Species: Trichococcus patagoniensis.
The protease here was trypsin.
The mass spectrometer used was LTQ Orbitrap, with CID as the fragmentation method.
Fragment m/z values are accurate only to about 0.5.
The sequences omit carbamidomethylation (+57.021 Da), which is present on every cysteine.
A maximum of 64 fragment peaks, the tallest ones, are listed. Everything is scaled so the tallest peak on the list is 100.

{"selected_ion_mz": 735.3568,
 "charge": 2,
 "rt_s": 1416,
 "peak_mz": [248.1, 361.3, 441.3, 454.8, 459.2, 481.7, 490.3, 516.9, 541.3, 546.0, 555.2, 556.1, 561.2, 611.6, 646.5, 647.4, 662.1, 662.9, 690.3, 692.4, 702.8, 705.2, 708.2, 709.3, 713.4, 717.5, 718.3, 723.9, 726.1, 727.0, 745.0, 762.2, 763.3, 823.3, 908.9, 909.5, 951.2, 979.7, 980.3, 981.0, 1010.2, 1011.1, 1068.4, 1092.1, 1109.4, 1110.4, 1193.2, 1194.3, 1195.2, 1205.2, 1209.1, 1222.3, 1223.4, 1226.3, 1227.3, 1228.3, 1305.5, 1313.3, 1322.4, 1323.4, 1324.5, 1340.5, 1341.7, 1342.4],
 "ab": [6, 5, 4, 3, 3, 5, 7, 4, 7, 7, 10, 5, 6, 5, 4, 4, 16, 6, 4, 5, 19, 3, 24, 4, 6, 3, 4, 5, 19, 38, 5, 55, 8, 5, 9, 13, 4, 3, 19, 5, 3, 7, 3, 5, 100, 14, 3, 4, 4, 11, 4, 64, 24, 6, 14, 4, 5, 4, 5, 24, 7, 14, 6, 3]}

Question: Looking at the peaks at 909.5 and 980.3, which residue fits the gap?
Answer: A difference of 70.8 is observed; it matches alanine (A), residue mass 71.0.

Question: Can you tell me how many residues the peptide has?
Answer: A total of 13 residues.

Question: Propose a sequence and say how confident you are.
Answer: RNMTGSDFAEITK 0.98

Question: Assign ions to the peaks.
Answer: 248.1 [y(2)]; 361.3 [y(3)]; 490.3 [y(4)]; 555.2 [b(10)²⁺]; 561.2 [y(5)]; 662.1 [b(12)²⁺]; 690.3 [y(6)-H2O]; 708.2 [y(6)]; 709.3 [y(6) 13C]; 726.1 [p-H2O²⁺]; 762.2 [b(7)]; 763.3 [b(7) 13C]; 823.3 [y(7)]; 909.5 [b(8)]; 980.3 [b(9)]; 1068.4 [y(10)]; 1109.4 [b(10)]; 1110.4 [b(10) 13C]; 1205.2 [b(11)-NH3]; 1222.3 [b(11)]; 1223.4 [b(11) 13C]; 1305.5 [b(12)-H2O]; 1313.3 [y(12)]; 1323.4 [b(12)]; 1324.5 [b(12) 13C]